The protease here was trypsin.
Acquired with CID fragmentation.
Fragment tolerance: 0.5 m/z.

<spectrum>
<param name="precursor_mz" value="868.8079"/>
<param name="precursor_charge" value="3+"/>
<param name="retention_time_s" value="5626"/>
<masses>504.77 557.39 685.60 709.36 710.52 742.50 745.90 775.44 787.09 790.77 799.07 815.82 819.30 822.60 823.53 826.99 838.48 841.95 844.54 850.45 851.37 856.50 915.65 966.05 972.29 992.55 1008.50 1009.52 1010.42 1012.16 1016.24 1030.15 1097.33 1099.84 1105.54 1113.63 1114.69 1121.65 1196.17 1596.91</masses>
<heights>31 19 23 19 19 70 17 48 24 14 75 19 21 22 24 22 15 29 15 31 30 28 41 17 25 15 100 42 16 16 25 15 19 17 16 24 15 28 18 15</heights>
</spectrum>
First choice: NVYN(+0.98)GLLSPGQLLIIPQNYVIM(+15.99)K [medium]
Marked peaks: {"y8": 1008.50, "y8 2+": 504.77, "y9": 1121.65, "y14 2+": 823.53, "y16 2+": 915.65, "y17 2+": 972.29, "y21 2+": 1196.17, "b7": 775.44, "b14 2+": 742.50, "b15": 1596.91, "b15 2+": 799.07, "b20 2+": 1099.84, "b8-H2O": 844.54, "b16-H2O 2+": 838.48, "y8 isotope": 1009.52}